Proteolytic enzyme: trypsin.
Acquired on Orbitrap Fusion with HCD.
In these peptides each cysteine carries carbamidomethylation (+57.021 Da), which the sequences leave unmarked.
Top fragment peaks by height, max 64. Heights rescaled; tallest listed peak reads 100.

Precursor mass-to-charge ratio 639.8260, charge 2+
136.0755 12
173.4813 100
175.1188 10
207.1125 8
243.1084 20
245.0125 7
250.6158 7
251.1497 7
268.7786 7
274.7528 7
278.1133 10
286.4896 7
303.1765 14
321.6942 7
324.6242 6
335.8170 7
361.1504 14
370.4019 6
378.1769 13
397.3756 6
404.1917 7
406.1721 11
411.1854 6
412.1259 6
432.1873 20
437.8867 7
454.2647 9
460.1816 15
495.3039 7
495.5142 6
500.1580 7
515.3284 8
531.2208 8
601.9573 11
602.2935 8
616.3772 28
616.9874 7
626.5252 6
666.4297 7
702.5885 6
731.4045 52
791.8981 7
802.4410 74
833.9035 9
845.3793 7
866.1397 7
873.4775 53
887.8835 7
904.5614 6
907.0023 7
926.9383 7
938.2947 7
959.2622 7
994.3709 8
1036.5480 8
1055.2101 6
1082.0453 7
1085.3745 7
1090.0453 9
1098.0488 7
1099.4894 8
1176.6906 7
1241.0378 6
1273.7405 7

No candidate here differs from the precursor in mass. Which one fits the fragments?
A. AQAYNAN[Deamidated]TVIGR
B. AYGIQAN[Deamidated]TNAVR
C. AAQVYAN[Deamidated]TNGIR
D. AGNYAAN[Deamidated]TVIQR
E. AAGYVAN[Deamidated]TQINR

AGNYAAN[Deamidated]TVIQR, listed as D.

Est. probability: 99%
Peak assignments: 802.4410 = y7; 873.4775 = y8; 731.4045 = y6; 616.3772 = y5; 243.1084 = b3; 460.1816 = b5-17; 303.1765 = y2; 378.1769 = a4; 136.0755 = immonium Y; 406.1721 = b4; 175.1188 = y1; 515.3284 = y4; 1036.5480 = y9; 531.2208 = b6-17; 845.3793 = b9-18